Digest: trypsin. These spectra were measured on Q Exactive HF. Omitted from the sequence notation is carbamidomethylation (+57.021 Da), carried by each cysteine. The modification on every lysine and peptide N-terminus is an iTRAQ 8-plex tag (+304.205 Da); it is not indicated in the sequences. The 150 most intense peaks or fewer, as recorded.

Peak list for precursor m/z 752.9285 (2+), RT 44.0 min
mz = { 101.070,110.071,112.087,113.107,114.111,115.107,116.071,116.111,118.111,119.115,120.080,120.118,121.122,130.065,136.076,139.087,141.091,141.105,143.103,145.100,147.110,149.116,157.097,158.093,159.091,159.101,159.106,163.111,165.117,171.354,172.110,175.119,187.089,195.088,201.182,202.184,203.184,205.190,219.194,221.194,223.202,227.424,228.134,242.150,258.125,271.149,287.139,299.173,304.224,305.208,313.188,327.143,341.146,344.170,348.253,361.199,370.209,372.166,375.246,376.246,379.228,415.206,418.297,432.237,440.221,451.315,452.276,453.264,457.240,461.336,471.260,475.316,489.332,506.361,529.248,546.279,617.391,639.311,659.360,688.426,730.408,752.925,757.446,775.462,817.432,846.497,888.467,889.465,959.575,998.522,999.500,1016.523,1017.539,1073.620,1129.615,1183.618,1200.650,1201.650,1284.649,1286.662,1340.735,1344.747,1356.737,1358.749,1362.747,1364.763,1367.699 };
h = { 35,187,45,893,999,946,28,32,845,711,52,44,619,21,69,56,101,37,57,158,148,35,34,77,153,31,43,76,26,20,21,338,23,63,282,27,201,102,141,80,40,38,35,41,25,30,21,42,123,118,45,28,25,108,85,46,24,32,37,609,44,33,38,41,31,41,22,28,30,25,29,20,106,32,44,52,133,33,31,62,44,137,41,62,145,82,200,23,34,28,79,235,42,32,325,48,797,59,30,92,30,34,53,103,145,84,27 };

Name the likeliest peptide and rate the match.
ALQASALNAWR
Conf.: very high, 99%

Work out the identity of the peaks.
114.111 [reporter] | 115.107 [reporter] | 113.107 [reporter] | 118.111 [reporter] | 119.115 [reporter] | 121.122 [reporter] | 376.246 [b1] | 175.119 [y1] | 1129.615 [y10] | 1016.523 [y9] | 888.467 [y8] | 159.091 [immonium W] | 817.432 [y7] | 752.925 [prec++] | 617.391 [b3] | 344.170 [y2-NH3] | 489.332 [b2] | 348.253 [a1] | 846.497 [b6] | 999.500 [y9-NH3] | 158.093 [y1-NH3] | 775.462 [b5] | 688.426 [b4] | 546.279 [y4] | 361.199 [y2] | 112.087 [immonium R-NH3] | 313.188 [int(LQA)] | 120.118 [reporter] | 730.408 [y6] | 529.248 [y4-NH3] | 299.173 [int(ALN)] | 242.150 [int(LQ)] | 432.237 [y3] | 757.446 [b5-H2O] | 101.070 [immonium Q] | 228.134 [int(LN)] | 959.575 [b7] | 415.206 [y3-NH3] | 1073.620 [b8] | 116.111 [reporter] | 372.166 [int(NAW)] | 659.360 [y5] | 998.522 [y9-H2O] | 258.125 [int(AW)] | 461.336 [a2] | 370.209 [int(ALNA)] | 889.465 [y8 isotope]

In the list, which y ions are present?
y1, y2, y3, y4, y5, y6, y7, y8, y9 and y10.